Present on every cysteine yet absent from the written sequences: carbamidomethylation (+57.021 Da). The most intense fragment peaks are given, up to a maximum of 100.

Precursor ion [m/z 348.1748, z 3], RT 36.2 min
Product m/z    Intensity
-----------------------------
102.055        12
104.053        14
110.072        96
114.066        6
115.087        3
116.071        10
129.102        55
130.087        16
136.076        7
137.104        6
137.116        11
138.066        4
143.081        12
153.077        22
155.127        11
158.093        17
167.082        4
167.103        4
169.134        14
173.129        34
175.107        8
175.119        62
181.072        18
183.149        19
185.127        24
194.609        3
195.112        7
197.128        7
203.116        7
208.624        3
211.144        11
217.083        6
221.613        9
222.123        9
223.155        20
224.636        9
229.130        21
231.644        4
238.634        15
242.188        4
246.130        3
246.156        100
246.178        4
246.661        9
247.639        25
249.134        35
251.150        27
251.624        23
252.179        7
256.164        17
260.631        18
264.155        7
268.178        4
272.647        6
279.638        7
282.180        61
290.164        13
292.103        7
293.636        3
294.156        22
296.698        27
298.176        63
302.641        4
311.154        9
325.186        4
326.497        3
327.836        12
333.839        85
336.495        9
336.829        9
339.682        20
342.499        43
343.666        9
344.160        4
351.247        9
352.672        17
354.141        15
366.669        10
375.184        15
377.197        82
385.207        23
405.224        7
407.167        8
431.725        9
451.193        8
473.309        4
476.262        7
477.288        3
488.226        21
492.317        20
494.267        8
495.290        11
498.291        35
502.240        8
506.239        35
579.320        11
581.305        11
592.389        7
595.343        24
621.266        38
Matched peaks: [(102.055, "imm E"), (104.053, "imm M"), (110.072, "imm H"), (153.077, "a1"), (158.093, "y1-17"), (175.119, "y1"), (181.072, "b1"), (203.116, "b3-17(2+)"), (229.130, "y2-17"), (246.156, "y2"), (260.631, "b4-17(2+)"), (294.156, "b2"), (342.499, "precursor-17(3+)"), (366.669, "y6-17(2+)"), (375.184, "y6(2+)"), (377.197, "y3"), (405.224, "b3-17"), (431.725, "y7(2+)"), (488.226, "y4-18"), (506.239, "y4"), (621.266, "y5")]
Match: (carb)-HLKDEMAR (0.99)
PTMs: carbamylation on the N-terminus | Elemental formula: C42H71N15O14S | Explained intensity: 38% | Cleavages seen: 7 of 7 | Taxon: Homo sapiens | Measured neutral mass: 1041.503 Da

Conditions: Material from Homo sapiens was analysed. Sample conditions: material: prostate tissue, formalin-fixed paraffin-embedded; method: Super-SILAC spike-in standard, SAX fractionation, Q Exactive; extract: whole cell protein extract, FASP digest. The protease here was trypsin. Fragmented using HCD.